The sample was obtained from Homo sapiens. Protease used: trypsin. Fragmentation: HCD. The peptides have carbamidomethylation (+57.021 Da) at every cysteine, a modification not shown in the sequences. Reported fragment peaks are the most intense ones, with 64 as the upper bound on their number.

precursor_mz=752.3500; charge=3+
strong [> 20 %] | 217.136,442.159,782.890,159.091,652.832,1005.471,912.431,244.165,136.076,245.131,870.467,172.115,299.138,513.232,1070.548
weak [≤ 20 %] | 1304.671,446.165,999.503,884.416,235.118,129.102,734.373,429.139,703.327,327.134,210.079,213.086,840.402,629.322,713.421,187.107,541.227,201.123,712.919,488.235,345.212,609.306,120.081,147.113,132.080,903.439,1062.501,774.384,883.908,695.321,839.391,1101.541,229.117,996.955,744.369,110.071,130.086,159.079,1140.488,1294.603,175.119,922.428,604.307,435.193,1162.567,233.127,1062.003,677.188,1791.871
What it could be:
1) MLWGSDPYPHAEPQQATTPK picked at isotope +1 (prob. 90%)
Chemical formula: C101H148N26O31S | Share of listed intensity explained: 68% | Cleavages seen: 15 of 19 | Order not shown by the fragments: P13-T17
Matched peaks: 110.071 is immonium H, 129.102 is y1-H2O, 130.086 is y1-NH3, 136.076 is immonium Y, 147.113 is y1, 159.091 is immonium W, 213.086 is internal-DP, 217.136 is a2, 235.118 is internal-PH, 244.165 is y2, 245.131 is b2, 345.212 is y3, 446.165 is internal-WGSD, 488.235 is b4, 604.307 is y11 2+, 652.832 is y12 2+, 734.373 is y13 2+, 774.384 is y14-NH3 2+, 782.890 is y14 2+, 840.402 is y15 2+, 870.467 is y8, 883.908 is y16 2+, 884.416 is y16 2+ 13C, 912.431 is y17 2+, 996.955 is b18-H2O 2+, 999.503 is y9, 1005.471 is y18 2+, 1062.003 is y19 2+, 1062.501 is y19 2+ 13C, 1070.548 is y10, 1304.671 is y12